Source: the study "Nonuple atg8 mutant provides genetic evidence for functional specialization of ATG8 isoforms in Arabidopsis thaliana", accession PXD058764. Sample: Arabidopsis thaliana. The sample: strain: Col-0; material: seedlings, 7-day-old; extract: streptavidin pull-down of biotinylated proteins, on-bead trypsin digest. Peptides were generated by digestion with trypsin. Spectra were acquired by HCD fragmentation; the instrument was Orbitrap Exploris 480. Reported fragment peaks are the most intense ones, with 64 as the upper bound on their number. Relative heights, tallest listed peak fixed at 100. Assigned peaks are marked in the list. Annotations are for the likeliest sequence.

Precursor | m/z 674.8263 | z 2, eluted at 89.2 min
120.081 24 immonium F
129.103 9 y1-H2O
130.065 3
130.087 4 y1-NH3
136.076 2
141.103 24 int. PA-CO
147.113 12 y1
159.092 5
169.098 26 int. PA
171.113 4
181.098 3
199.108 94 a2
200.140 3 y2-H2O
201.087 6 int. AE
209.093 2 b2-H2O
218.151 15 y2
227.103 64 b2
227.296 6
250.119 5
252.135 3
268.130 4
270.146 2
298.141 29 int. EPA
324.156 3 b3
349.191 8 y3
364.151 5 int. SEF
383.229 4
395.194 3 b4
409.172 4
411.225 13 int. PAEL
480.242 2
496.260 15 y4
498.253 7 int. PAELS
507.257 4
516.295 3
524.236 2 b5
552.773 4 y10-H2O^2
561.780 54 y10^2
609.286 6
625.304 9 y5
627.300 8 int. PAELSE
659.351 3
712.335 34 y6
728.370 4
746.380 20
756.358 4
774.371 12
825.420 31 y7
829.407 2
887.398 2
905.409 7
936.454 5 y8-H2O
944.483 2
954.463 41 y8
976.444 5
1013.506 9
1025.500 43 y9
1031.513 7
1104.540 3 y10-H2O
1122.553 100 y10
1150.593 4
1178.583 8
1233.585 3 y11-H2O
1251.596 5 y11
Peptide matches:
* PEPAELSEFMAK | 99%
Mods: none; Formula: C60H93N13O20S; Share of listed intensity explained: 83%; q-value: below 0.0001; Observed mass: 1347.638 Da; Peptide ends: one end was not made by the enzyme; Order not shown by the fragments: none